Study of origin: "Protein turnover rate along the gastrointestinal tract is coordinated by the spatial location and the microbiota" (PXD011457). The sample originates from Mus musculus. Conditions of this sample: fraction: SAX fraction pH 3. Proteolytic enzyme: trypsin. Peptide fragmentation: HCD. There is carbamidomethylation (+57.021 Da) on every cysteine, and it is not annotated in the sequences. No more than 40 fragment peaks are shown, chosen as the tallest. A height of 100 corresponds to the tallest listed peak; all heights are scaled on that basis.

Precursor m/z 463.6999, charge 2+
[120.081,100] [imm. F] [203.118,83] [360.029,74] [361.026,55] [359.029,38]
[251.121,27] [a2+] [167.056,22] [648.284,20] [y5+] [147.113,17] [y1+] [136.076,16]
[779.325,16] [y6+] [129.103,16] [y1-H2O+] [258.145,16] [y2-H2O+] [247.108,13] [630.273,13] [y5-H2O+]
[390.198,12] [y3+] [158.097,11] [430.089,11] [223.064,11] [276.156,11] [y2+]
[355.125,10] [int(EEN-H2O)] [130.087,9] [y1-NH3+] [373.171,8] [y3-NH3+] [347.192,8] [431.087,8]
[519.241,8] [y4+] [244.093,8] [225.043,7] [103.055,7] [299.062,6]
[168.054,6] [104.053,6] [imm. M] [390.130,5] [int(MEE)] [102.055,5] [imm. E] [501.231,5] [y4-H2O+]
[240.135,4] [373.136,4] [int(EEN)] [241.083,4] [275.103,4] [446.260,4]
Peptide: FMEENEK [near certain]
Formula: C39H59N9O15S | Theoretical neutral mass: 925.3851 Da | Bonds covered: 6 of 6 | Species: Mus musculus | Neutral mass: 925.385 Da | Order taken from the database: none